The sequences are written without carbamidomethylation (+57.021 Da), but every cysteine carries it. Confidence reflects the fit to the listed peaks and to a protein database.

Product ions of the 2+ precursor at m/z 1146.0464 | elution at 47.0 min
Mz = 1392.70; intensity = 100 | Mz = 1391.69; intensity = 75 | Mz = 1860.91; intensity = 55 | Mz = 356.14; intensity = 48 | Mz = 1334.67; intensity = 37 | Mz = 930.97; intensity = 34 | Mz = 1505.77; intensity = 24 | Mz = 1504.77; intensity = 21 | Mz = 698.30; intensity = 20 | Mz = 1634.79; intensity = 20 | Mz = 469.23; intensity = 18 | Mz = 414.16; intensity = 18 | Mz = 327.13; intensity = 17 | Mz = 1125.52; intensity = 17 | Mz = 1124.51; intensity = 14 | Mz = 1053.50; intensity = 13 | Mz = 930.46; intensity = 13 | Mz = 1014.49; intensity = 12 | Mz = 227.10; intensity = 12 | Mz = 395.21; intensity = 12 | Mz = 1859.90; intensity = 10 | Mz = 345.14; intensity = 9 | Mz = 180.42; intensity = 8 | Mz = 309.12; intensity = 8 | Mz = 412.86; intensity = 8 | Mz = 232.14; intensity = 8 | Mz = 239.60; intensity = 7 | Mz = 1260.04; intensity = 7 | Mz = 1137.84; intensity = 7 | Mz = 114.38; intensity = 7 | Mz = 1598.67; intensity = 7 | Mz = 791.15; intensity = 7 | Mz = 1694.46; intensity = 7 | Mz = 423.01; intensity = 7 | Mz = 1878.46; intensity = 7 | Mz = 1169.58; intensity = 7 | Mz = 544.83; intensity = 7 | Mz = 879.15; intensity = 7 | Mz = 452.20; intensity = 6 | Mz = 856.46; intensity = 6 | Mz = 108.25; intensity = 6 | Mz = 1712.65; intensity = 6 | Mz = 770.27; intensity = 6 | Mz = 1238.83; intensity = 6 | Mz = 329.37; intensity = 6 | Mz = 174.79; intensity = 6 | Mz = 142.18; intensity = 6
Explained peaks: [(232.14, "y2 +GR"), (395.21, "y3 +Y"), (698.30, "y6 +TSD"), (1053.50, "y9 +NQL"), (1124.51, "y10 +A"), (1334.67, "y12 +PL"), (1391.69, "y13 +G"), (1504.77, "y14 +L"), (1859.90, "y17 +PEE"), (930.46, "y17++"), (345.14, "b3 +(ac)-SNT"), (327.13, "b3-H2O"), (414.16, "b4-H2O"), (770.27, "b7-NH3"), (356.14, "int(PEE)"), (1125.52, "y10 isotope"), (1392.70, "y13 isotope"), (1505.77, "y14 isotope")]
Assignment: (ac)-SNTSPEELGPLANQLTSDYGR [99%]
Modified residues: acetylation on the N-terminus; Formula: C96H151N27O38; Intensity explained: 60%; From protein: Talin-1 (TLN1, Q9Y490); Position in protein: 1875-1895; Measured neutral mass: 2290.078 Da

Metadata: Species of origin: Homo sapiens. Enzymatic digestion was performed using trypsin. For these spectra the fragmentation method was HCD.